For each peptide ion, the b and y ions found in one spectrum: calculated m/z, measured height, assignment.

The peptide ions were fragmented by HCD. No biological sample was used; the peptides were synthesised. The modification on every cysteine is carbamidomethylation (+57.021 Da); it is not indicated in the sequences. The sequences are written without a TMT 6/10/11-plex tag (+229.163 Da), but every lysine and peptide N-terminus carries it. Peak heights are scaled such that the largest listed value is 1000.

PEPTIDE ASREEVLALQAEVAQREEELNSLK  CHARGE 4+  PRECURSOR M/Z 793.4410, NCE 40
> 272.6739;100 b3++
> 301.2073;160 b1
> 337.1952;110 b4++
> 376.2757;960 y1
> 401.7165;730 b5++
> 451.2507;310 b6++
> 489.3598;290 y2
> 507.7927;590 b7++
> 543.3113;1000 b8++
> 576.3918;410 y3
> 599.8533;350 b9++
> 663.8826;570 b10++
> 673.8775;90 y9++
> 690.4348;340 y4
> 699.4011;260 b11++
> 757.4233;90 y18+++
> 763.9224;390 b12++
> 773.4254;210 y11++
> 802.4257;190 b5
> 813.4567;160 b13++
> 822.9595;220 y12++
> 887.4808;190 y13++
> 901.4941;210 b6
> 922.9994;320 y14++
> 932.5614;110 y6
> 987.0287;170 y15++
> 1014.5781;200 b7
> 1043.5707;100 y16++
> 1061.6040;150 y7
> 1085.6152;360 b8
> 1190.6466;120 y8
> 1198.6993;190 b9

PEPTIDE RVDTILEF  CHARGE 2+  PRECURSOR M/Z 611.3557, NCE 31
> 166.0863;220 y1
> 295.1288;40 y2
> 351.2108;490 b4++
> 407.7528;240 b5++
> 464.2949;420 b6++
> 528.8162;1000 b7++
> 600.3667;60 b3
> 701.4144;140 b4
> 814.4984;220 b5
> 927.5825;240 b6
> 1056.6251;130 b7

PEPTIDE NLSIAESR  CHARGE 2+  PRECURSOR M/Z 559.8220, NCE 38
> 175.1190;290 y1
> 262.1510;1000 y2
> 344.2131;220 b1
> 391.1936;10 y3
> 457.2972;110 b2
> 462.2307;30 y4
> 544.3292;230 b3
> 575.3148;30 y5
> 657.4133;130 b4
> 662.3468;60 y6
> 728.4504;140 b5
> 775.4308;50 y7
> 857.4930;150 b6
> 944.5250;40 b7

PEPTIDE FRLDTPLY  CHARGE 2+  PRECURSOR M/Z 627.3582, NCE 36
> 182.0812;80 y1
> 295.1652;50 y2
> 377.2386;20 b1
> 381.2290;1000 b4++
> 392.2180;60 y3
> 431.7528;130 b5++
> 480.2792;160 b6++
> 493.2657;50 y4
> 533.3397;20 b2
> 536.8213;210 b7++
> 761.4507;230 b4
> 862.4984;100 b5
> 877.4778;20 y7
> 1072.6353;70 b7

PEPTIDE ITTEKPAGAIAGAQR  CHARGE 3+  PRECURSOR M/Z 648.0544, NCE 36
> 175.1190;400 y1
> 343.2543;400 b1
> 431.2361;67 y4
> 444.3019;133 b2
> 502.2732;133 y5
> 516.3287;867 b5++
> 545.3496;67 b3
> 600.3737;200 b7++
> 615.3573;133 y6
> 628.8843;267 b8++
> 634.8854;600 y11++
> 664.4030;867 b9++
> 674.3922;333 b4
> 686.3944;67 y7
> 699.4067;200 y12++
> 720.9449;533 b10++
> 743.4158;267 y8
> 749.9306;267 y13++
> 756.4635;333 b11++
> 784.9742;600 b12++
> 800.4544;933 y14++
> 814.4530;133 y9
> 820.4928;333 b13++
> 884.5221;333 b14++
> 911.5057;1000 y10

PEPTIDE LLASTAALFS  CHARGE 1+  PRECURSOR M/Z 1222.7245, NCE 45
> 343.2543;1000 b1
> 456.3383;570 b2
> 527.3754;330 b3
> 614.4075;250 b4
> 715.4551;100 b5
> 786.4922;50 b6

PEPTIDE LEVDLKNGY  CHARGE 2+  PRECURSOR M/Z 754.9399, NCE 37
> 343.2543;260 b1
> 472.2969;530 b2
> 571.3653;180 b3
> 578.8707;200 b6++
> 635.8922;190 b7++
> 664.4030;150 b8++
> 686.3922;1000 b4
> 710.4034;240 y4
> 799.4763;250 b5
> 823.4875;570 y5
> 938.5145;240 y6
> 1037.5829;210 y7
> 1166.6255;250 y8